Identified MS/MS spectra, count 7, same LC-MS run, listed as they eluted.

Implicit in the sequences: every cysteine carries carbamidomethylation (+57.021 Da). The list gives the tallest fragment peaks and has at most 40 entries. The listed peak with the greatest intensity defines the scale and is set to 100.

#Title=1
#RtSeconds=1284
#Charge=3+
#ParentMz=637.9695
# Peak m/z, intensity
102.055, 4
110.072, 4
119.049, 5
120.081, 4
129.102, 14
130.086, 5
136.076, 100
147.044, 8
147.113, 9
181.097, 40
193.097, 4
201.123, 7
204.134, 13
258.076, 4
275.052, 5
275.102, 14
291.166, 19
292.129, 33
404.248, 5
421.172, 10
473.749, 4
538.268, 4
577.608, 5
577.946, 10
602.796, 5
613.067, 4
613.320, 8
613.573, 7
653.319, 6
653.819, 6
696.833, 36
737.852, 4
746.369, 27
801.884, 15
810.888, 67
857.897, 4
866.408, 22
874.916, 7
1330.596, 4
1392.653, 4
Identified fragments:
y1: 147.113
y2: 204.134
y3: 291.166
y4: 404.248
y8++: 473.749
y9++: 538.268
y10++: 602.796
y11++: 653.319
y12: 1392.653
y12++: 696.833
y13++: 746.369
y14++: 810.888
y15++: 874.916
b2: 292.129
b3: 421.172
y1-H2O: 129.102
y1-NH3: 130.086
y13-NH3++: 737.852
y14-H2O++: 801.884
y15-NH3++: 866.408
b2-NH3: 275.102
int IS: 201.123
E immonium: 102.055
Y immonium: 136.076
y11++ isotope: 653.819
Proposed peptides:
* YQEVSTEEQREEISGK, 0.99
Theoretical neutral mass: 1910.8858 Da
Mass error: +0.5 ppm
Protein: Hypoxia up-regulated protein 1 (HYOU1, Q9Y4L1)
Protein positions: 759-774
Precursor neutral mass: 1910.887 Da
Stretches of unproven order: Q9-E12

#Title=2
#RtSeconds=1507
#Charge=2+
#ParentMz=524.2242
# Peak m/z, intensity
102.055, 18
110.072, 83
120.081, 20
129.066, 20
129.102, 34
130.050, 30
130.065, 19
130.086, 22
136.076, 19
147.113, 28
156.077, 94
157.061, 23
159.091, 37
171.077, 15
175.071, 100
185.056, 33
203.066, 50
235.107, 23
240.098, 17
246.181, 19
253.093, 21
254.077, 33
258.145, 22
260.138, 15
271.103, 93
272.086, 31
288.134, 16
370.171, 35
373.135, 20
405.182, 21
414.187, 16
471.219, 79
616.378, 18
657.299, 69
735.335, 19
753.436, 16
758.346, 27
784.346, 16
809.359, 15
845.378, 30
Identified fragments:
y1: 156.077
y2: 271.103
y3: 370.171
y4: 471.219
y5: 657.299
y6: 758.346
y7: 845.378
b2: 203.066
y2-H2O: 253.093
y7-H2O++: 414.187
b2-H2O: 185.056
b3-H2O: 272.086
b4-H2O: 373.135
a2: 175.071
int TW-CO: 260.138
int TW: 288.134
H immonium: 110.072
W immonium: 159.091
Proposed peptides:
* DSSTWTVDH, 0.99
Theoretical neutral mass: 1046.4305 Da
Mass error: +3.2 ppm
Protein: Lysosomal alpha-glucosidase (GAA, P10253)
Protein positions: 734-742
Precursor neutral mass: 1046.434 Da
Stretches of unproven order: D1-S2

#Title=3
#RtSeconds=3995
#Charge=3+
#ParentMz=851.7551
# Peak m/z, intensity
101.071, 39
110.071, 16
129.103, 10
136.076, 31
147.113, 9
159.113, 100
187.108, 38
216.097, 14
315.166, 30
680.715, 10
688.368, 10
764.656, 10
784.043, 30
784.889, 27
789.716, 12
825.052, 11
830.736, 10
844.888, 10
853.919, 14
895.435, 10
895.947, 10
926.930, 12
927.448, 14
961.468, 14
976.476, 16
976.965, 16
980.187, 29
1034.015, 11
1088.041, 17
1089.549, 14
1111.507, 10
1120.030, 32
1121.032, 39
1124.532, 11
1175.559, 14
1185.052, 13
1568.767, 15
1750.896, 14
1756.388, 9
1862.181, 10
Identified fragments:
y1: 147.113
y5: 688.368
y8: 961.468
y9: 1124.532
y13: 1568.767
y13++: 784.889
y15++: 926.930
y16++: 976.476
y19++: 1120.030
y20+++: 789.716
b2: 187.108
b3: 315.166
y1-H2O: 129.103
y19-CH4SO++: 1088.041
y20-NH3++: 1175.559
a2: 159.113
int QS: 216.097
Q immonium: 101.071
H immonium: 110.071
Y immonium: 136.076
Proposed peptides:
* SVQSSLVM[Oxidation]HPIYAYGSEEQRQK, 0.90
Theoretical neutral mass: 2552.2329 Da
Mass error: +4.1 ppm
Protein: Glutaryl-CoA dehydrogenase, mitochondrial (GCDH, Q92947)
Protein positions: 142-163
Precursor neutral mass: 2552.243 Da
Stretches of unproven order: S1-V2, S4-L6, M8-H9, P10-A13, G15-E17, E18-Q21

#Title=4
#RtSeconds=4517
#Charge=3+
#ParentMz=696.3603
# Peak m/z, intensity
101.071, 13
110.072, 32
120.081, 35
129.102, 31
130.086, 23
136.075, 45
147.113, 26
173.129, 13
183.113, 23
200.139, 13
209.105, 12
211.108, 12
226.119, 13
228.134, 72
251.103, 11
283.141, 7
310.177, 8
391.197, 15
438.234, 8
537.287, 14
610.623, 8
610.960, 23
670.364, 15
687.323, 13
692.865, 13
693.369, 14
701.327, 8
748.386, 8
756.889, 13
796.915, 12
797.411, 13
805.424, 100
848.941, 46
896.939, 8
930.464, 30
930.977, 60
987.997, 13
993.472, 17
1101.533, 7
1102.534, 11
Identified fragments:
y1: 147.113
y2: 310.177
y3: 438.234
y9: 1101.533
y12++: 692.865
y13++: 756.889
y14++: 805.424
y15++: 848.941
y16++: 930.464
b2: 228.134
b3: 391.197
y1-H2O: 129.102
y1-NH3: 130.086
y13-NH3++: 748.386
y14-NH3++: 796.915
b2-NH3: 211.108
a2: 200.139
int PQ: 226.119
int YS: 251.103
int PQG: 283.141
Q immonium: 101.071
H immonium: 110.072
Y immonium: 136.075
y12++ isotope: 693.369
y14-NH3++ isotope: 797.411
Proposed peptides:
* LNYSPQGILHTRGPDQYK, 0.99
Theoretical neutral mass: 2086.0596 Da
Mass error: -0.2 ppm
Protein: Aldehyde oxidase (AOX1, Q06278)
Protein positions: 1220-1237
Precursor neutral mass: 2086.059 Da
Stretches of unproven order: L1-N2, G7-L9, H10-D15

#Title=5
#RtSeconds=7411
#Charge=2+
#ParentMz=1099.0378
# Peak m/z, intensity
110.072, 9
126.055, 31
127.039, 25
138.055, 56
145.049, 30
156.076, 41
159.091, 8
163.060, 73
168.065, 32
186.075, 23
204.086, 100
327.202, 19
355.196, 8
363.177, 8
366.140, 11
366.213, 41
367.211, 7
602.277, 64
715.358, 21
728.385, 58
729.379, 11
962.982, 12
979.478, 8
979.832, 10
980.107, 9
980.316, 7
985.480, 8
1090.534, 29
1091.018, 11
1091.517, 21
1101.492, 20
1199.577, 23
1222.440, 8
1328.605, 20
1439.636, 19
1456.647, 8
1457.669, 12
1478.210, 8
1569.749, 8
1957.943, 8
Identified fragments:
y1: 156.076
y3: 366.213
y6: 728.385
y8: 985.480
y10: 1199.577
y13: 1569.749
int SGPL: 355.196
int PQH: 363.177
H immonium: 110.072
W immonium: 159.091
Proposed peptides:
* WSGPLSLQEVDEQPQHPLH, 0.90
Theoretical neutral mass: 2196.0600 Da
Mass error: +0.5 ppm
Protein: Phosphatidylethanolamine-binding protein 1 (PEBP1, P30086)
Protein positions: 8-26
Precursor neutral mass: 2196.061 Da
Stretches of unproven order: W1-S6, L7-E9, V10-D11, E12-Q13, P14-H16, P17-L18

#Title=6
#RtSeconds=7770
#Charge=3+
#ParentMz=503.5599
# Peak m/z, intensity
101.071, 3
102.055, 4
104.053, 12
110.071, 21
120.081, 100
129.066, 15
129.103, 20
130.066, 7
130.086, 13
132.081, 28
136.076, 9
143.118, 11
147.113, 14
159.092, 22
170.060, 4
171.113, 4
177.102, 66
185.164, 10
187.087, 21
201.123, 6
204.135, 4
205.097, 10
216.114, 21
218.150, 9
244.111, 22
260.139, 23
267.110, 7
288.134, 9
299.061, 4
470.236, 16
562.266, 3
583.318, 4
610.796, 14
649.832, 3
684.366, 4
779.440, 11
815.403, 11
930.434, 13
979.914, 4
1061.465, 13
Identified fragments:
y1: 147.113
y2: 204.135
y4: 470.236
y5: 583.318
y6: 684.366
y7: 815.403
y8: 930.434
y9: 1061.465
b2: 205.097
y1-H2O: 129.103
y1-NH3: 130.086
b2-H2O: 187.087
b3-H2O: 244.111
a2: 177.102
int HE: 267.110
E immonium: 102.055
M immonium: 104.053
H immonium: 110.071
F immonium: 120.081
W immonium: 159.092
Proposed peptides:
* GFGWMDMTIHEGK, 0.99
Theoretical neutral mass: 1507.6588 Da
Mass error: -0.6 ppm
Protein: Choline dehydrogenase, mitochondrial (CHDH, Q8NE62)
Protein positions: 224-236
Precursor neutral mass: 1507.658 Da
Stretches of unproven order: G1-F2, G3-W4, H10-E11

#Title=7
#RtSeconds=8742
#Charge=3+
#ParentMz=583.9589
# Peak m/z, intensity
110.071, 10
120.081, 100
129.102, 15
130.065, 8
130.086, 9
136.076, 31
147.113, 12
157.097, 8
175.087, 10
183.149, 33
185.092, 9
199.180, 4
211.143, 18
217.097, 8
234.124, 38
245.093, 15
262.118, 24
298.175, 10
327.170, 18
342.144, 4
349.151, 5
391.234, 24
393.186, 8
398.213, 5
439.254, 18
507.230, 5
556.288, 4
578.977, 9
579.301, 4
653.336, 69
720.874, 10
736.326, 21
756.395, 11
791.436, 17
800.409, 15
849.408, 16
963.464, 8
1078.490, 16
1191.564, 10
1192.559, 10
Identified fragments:
y1: 147.113
y3: 398.213
y5: 556.288
y6: 653.336
y6++: 327.170
y7: 800.409
y8: 963.464
y9: 1078.490
y10: 1191.564
b2: 262.118
b3: 349.151
y1-H2O: 129.102
y1-NH3: 130.086
b2-NH3: 245.093
a2: 234.124
int SP-CO: 157.097
int PI-CO: 183.149
int SP: 185.092
int PI: 211.143
int SPI: 298.175
int PGTH: 393.186
int PIID: 439.254
int PGTHN: 507.230
H immonium: 110.071
F immonium: 120.081
Y immonium: 136.076
y10 isotope: 1192.559
Proposed peptides:
* NFSPIIDYFPGTHNK, 0.99
Theoretical neutral mass: 1748.8522 Da
Mass error: +1.5 ppm
Protein: Cytochrome P450 2C9 (CYP2C9, P11712)
Protein positions: 218-232
Precursor neutral mass: 1748.855 Da
Stretches of unproven order: N1-F2, P4-I5, G11-T12, H13-N14

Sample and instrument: The origin of the sample is Homo sapiens. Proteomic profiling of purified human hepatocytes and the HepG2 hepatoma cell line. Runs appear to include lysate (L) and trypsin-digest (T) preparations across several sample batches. Fragmentation: HCD.